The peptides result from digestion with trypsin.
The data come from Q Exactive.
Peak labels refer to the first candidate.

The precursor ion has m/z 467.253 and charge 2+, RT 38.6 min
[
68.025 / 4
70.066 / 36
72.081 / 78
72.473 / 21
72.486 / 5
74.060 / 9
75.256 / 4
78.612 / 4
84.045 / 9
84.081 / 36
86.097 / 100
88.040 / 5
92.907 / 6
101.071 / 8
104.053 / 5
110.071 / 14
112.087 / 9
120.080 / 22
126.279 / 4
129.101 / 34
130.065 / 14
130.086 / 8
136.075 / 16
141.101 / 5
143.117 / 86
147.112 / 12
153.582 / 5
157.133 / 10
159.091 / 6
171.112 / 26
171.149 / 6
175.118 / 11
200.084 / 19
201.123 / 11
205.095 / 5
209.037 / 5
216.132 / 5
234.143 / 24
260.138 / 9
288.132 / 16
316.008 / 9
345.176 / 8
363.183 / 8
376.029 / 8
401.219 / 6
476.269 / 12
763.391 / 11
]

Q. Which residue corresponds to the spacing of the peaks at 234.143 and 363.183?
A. The gap amounts to 129.040; the matching residue is glutamate (E) at residue mass 129.043.

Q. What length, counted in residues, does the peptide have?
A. Length: 8 residues.

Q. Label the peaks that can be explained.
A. y1 147.112; y2 234.143; y3 363.183; y4 476.269; y6 763.391; b2 171.112; y1-H2O 129.101; y1-NH3 130.086; y2-H2O 216.132; y3-H2O 345.176; a2 143.117; internal VT 201.123; internal TW-CO 260.138; internal TW 288.132; internal TWL 401.219; immonium V 72.081; immonium T 74.060; immonium E-H2O 84.045; immonium K-NH3 84.081; immonium L/I 86.097; immonium W 159.091

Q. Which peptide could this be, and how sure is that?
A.
1. AVTWLESK | 99%